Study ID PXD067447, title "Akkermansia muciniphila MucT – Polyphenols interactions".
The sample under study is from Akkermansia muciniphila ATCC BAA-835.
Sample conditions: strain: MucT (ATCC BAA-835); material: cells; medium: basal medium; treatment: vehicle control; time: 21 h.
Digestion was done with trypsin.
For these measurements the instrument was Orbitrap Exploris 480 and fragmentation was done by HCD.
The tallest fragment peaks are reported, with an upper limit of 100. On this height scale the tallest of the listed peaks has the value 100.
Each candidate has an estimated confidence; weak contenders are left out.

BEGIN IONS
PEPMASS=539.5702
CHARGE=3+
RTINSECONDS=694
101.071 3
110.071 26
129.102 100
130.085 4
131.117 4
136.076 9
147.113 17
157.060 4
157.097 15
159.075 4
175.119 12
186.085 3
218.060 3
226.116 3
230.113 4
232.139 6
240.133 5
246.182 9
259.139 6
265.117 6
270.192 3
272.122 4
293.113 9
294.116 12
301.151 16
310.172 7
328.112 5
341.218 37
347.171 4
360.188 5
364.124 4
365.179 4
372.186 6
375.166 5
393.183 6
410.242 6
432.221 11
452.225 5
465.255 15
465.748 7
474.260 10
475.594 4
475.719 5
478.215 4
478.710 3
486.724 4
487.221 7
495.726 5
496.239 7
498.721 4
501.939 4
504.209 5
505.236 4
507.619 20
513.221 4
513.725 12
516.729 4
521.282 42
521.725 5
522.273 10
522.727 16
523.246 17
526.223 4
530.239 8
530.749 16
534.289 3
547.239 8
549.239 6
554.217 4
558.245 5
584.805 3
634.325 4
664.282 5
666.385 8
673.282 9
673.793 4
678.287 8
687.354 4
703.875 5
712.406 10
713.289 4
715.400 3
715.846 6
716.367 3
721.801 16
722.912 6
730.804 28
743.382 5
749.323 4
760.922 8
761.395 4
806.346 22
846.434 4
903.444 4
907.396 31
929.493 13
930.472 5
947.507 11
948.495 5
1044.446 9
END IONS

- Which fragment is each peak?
  imm(H)	110.071
a(2)	129.102
b(2)	157.097
y(1)	175.119
internal TGA	230.113
y(2)	232.139
y(5)-18^2+	265.117
b(3)	272.122
y(7)^2+	375.166
y(4)	432.221
y(10)-18^2+	513.725
y(10)^2+	522.727
y(5)	547.239
y(11)-18^2+	549.239
y(11)^2+	558.245
y(13)-18^2+	664.282
y(13)^2+	673.282
y(6)	678.287
b(15)^2+	721.801
y(14)^2+	730.804
y(7)	749.323
y(8)	806.346
y(9)	907.396
y(10)	1044.446

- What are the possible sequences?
    GVDTEAHTGAMDAEGR (near certain)

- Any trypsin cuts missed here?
  It has none.